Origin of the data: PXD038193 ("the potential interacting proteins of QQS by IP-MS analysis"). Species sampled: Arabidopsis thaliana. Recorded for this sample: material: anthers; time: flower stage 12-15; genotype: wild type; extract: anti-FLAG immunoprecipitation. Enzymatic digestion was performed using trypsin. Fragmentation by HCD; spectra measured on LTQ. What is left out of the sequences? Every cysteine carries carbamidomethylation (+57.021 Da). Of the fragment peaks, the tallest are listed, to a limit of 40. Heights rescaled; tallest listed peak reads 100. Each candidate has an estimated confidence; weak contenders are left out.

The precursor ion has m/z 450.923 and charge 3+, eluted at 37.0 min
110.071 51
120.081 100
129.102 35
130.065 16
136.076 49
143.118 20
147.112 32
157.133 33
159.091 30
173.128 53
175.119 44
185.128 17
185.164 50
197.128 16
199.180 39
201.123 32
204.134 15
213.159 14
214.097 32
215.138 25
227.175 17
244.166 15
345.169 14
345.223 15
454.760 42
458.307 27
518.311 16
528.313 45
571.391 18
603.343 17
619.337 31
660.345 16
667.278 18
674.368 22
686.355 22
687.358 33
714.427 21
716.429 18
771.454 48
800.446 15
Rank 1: LSLEHGPVMLVR, 99%
Mods: none
Formula: C60H103N17O16S
Explained intensity: 29%
Backbone bonds with an ion: 7 of 11
Peaks accounted for: Imm-H at 110.07; a2 at 173.13; y1 at 175.12; b2 at 201.12; y8 2+ at 454.76; y4 at 518.31; y11 2+ at 619.34; y6 at 714.43; y7 at 771.45